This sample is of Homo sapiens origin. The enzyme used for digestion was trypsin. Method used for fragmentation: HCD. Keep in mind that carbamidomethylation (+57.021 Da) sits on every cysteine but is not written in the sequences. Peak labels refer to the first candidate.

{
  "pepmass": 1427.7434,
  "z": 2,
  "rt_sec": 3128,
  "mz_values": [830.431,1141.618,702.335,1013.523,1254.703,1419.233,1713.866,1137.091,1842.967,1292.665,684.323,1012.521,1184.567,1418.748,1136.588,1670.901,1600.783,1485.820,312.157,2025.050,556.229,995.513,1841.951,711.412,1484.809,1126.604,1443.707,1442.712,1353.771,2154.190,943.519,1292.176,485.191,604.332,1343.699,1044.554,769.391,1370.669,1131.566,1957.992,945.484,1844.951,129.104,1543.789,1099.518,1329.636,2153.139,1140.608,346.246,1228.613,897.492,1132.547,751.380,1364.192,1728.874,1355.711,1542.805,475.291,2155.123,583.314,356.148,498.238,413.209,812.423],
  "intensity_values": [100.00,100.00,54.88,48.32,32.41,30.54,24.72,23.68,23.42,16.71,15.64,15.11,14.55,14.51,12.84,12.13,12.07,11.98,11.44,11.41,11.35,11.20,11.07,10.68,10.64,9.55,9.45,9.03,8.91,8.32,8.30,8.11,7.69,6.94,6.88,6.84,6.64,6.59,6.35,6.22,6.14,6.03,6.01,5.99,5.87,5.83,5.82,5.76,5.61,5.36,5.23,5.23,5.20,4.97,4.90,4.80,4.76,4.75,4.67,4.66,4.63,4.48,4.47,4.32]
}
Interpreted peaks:
| m/z | ion |
|---|---|
| 346.246 | y_3 |
| 475.291 | y_4 |
| 604.332 | y_5 |
| 830.431 | y_7 |
| 943.519 | y_8 |
| 1141.618 | y_10 |
| 1254.703 | y_11 |
| 1353.771 | y_12 |
| 1484.809 | y_13 |
| 1670.901 | y_15 |
| 1842.967 | y_17 |
| 1957.992 | y_18 |
| 1136.588 | y_20++ |
| 583.314 | b_6 |
| 769.391 | b_7 |
| 897.492 | b_8 |
| 1012.521 | b_9 |
| 1184.567 | b_11 |
| 1370.669 | b_13 |
| 1600.783 | b_15 |
| 1713.866 | b_16 |
| 2025.050 | b_19 |
| 129.104 | y_1-H2O |
| 812.423 | y_7-H2O |
| 751.380 | b_7-H2O |
| 1418.748 | precursor-H2O++ |
| 1419.233 | precursor-NH3++ |
| 312.157 | internal PVD |
| 356.148 | internal PEE |
| 413.209 | internal TPVD |
| 485.191 | internal PEEE |
| 498.238 | internal PVDW |
| 556.229 | internal PEEEA |
| 684.323 | internal PEEEAK |
| 1137.091 | y_20++ iso1 |
| 1485.820 | y_13 iso1 |
Candidates, best first:
1. VATPVDWKDGDSVMVLPTIPEEEAKK (prob. 99%)
Modifications: none; Molecular formula: C127H204N30O42S; Calculated mass: 2853.4470 Da; Precursor mass error: +8.8 ppm; Share of listed intensity explained: 67%; Taxon: Homo sapiens; Precursor neutral mass: 2853.472 Da; Residues whose order the peaks leave open: V1-D6, G10-D11, S12-V13, P17-T18, P20-E21, A24-K26